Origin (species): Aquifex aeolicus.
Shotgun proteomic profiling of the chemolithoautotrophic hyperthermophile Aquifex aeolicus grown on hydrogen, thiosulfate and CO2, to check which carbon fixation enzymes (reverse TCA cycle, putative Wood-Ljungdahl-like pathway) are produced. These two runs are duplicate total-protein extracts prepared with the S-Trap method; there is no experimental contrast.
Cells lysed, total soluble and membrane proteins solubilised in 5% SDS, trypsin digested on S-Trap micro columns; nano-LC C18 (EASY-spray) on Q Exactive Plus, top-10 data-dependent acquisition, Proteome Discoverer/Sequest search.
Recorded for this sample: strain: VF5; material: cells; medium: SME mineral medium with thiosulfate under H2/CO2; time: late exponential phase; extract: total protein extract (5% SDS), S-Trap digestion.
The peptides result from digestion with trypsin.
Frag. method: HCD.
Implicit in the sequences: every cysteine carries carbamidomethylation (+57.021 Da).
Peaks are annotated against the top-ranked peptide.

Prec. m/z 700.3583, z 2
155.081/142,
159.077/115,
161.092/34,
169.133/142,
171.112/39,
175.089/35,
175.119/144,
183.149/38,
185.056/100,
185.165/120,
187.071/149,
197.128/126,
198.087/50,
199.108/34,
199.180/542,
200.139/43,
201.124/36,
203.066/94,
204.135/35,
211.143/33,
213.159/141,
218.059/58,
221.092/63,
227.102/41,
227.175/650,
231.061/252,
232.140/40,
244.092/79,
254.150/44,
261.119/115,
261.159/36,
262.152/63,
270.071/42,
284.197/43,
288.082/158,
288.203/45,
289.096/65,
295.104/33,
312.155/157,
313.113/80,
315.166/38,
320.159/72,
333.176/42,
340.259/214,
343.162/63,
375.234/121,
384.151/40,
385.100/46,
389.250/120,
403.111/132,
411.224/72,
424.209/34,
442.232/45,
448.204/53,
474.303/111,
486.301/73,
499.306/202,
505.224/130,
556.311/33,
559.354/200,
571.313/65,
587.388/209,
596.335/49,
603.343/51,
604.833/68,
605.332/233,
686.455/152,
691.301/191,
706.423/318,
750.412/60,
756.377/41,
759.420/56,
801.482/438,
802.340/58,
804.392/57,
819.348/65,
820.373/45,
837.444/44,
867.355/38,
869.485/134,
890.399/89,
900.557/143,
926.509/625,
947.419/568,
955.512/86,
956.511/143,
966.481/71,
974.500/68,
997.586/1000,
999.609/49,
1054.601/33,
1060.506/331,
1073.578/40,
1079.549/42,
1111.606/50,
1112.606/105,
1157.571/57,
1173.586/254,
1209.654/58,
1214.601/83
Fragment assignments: 175.119 (y1 +R); 262.152 (y2 +S); 375.234 (y3 +I); 474.303 (y4 +V); 587.388 (y5 +L); 686.455 (y6 +V); 801.482 (y7 +D); 900.557 (y8 +V); 499.306 (y9^2+ +P); 231.061 (b2 +DD); 288.082 (b3 +G); 403.111 (b4 +D); 270.071 (b3-18); 385.100 (b4-18); 203.066 (a2); 312.155 (internal-DPV); 411.224 (internal-PVDV)
Best candidate: DDGDPVDVLVISR
Certainty: 99%
Alternative assignments: none found
Molecular formula: C59H98N16O23; Calculated mass: 1398.6991 Da; Precursor mass error: +2.1 ppm; Share of listed intensity explained: 21%; Cleavages seen: 11 of 12; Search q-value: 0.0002; Protein: Inorganic pyrophosphatase (ppa, O67501); Location: 64-76